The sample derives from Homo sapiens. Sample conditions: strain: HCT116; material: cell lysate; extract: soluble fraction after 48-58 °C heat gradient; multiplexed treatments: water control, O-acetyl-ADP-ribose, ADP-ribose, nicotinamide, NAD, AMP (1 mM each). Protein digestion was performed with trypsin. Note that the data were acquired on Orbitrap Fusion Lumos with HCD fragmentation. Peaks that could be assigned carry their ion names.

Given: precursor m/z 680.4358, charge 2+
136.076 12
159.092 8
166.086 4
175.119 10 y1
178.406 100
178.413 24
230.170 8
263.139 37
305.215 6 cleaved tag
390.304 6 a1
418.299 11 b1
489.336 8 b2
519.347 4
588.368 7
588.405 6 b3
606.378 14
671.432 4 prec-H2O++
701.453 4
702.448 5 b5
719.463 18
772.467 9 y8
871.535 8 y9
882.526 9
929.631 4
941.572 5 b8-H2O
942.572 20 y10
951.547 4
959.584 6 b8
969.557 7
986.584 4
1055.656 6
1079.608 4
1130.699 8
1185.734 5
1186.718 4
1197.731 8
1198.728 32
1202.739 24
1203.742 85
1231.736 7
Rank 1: [TMTpro]-LAVGGLGSIIR, 0.99
Modifications: a TMTpro tag on the N-terminus; Elemental formula: C55[13C]7H111N15[15N]2O16; Mass error: +0.0 ppm; Cleavages seen: 6 of 10; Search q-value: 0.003; Protein's organism: Homo sapiens; Cleavage: one end was not made by the enzyme; Residues whose order the peaks leave open: L6-S8